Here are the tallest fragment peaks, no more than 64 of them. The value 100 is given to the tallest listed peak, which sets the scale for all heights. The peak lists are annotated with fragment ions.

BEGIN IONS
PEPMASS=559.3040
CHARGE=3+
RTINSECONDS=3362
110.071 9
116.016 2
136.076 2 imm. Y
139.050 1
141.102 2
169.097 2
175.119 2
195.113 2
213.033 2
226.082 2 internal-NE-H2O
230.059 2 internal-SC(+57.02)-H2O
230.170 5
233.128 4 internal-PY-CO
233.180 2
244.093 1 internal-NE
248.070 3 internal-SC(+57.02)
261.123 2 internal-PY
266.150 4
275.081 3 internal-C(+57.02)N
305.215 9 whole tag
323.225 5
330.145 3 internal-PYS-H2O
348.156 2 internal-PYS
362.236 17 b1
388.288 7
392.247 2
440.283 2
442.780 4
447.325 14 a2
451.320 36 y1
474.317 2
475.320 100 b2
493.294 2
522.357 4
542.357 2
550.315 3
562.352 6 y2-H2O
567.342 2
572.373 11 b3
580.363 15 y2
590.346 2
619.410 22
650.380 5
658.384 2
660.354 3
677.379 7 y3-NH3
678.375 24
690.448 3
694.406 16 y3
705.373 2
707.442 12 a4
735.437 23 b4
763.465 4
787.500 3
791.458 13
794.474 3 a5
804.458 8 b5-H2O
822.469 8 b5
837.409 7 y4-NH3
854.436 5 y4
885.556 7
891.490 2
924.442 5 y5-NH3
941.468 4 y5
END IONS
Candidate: (+304.21)-GLPYSC(+57.02)NEK(+304.21) 99%
Mods: a TMTpro tag on the N-terminus, carbamidomethylation on C6 and a TMTpro tag on K9
Calculated mass: 1674.8896 Da
Precursor error: +0.3 ppm
Explained intensity: 67%
Bonds covered: 8 of 8
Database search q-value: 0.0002
Taxon: Rattus norvegicus
Stretches of unproven order: none

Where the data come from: The biological material was derived from Rattus norvegicus. Proteins were cut into peptides with trypsin. The mass spectrometer was Q Exactive HF.